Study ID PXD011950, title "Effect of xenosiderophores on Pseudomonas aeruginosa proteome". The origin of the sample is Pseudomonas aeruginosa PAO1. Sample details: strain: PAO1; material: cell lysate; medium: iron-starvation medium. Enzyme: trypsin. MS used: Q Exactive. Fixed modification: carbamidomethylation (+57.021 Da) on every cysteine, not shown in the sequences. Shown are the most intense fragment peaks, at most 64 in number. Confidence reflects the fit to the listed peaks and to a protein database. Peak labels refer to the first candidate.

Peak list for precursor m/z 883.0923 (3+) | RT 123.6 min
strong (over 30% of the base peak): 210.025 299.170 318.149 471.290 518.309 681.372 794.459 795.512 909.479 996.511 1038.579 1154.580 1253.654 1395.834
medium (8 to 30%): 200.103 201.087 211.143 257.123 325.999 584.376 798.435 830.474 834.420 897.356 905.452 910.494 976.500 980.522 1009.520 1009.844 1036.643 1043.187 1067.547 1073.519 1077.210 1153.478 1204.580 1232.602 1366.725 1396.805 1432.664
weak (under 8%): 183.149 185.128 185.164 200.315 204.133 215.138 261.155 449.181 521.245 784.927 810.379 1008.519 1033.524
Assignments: 518.309 (y4), 681.372 (y5 +Y), 794.459 (y6 +I), 909.479 (y7 +D), 996.511 (y8 +S), 1067.547 (y9 +A), 1154.580 (y10 +S), 1253.654 (y11 +V), 1366.725 (y12 +I), 201.087 (b2 +EA), 897.356 (b8), 1153.478 (b10 +QQ), 976.500 (y17-NH3²⁺)
Assignment: EAFEDSFAQQQIVSASDIYPVFR
Confidence: firm
Runners-up: n/a
Calculated monoisotopic mass: 2646.2602 Da | Intensity explained: 38% | Protein match: UPF0229 protein PA0587 (PA0587, Q9I5V0) | Position in protein: 392-414 | Organism: Pseudomonas aeruginosa | Neutral mass: 2646.255 Da | Order taken from the database: E1-A2, F3-A8, P20-R23
Another precursor seems to contribute: IECEHLLLAAGSQSVELPILPLGGK (3+), giving 204.133 (y2), 261.155 (y3), 471.290 (y5), 584.376 (y6), 1008.519 (b8), 1036.643 (y10)